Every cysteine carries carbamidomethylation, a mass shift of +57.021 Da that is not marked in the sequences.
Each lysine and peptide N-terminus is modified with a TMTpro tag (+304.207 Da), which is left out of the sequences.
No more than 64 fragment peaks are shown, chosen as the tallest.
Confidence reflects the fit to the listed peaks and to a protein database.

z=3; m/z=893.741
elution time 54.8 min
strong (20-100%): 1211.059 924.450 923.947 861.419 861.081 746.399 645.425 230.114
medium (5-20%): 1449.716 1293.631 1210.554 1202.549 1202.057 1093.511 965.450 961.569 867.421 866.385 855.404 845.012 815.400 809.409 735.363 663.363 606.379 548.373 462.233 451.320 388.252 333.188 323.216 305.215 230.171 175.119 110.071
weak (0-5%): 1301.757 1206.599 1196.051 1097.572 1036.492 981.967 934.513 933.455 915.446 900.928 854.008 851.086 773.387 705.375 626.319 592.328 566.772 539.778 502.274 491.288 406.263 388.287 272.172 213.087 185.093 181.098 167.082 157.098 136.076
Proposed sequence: WEDGS(+79.97)RDGVSLGAVSSTEEASR, 0.90
Mods: phosphorylation on S5 | Bonds covered: 12 of 21 | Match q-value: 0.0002 | Protein match: Small integral membrane protein 1 (SMIM1, B2RUZ4) | Residues: 13-34 | Taxon: Homo sapiens
Assigned peaks:
924.450 y19-98^2+ isotope
861.081 prec-98^3+
923.947 y19-98^2+
735.363 b3
175.119 y1
1093.511 y11
305.215 whole tag
1449.716 y15
1293.631 y13
866.385 y8
333.188 y3
462.233 y4
965.450 y9
566.772 b7-98^2+
773.387 b12-98^2+
1206.599 y12
491.288 b1
1036.492 y10

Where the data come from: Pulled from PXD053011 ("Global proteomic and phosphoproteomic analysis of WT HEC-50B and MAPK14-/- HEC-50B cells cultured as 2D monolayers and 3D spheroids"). Organism(s): Homo sapiens. Experimental condition: strain: HEC-50B; material: cells; time: 12 days culture; extract: phosphopeptides (Fe-NTA enrichment); mixed conditions: wild type and MAPK14 knockout, 2D monolayer and 3D spheroid; fraction: 1. The peptides result from digestion with trypsin. Acquisition details: instrument Orbitrap Exploris 480, fragmentation HCD.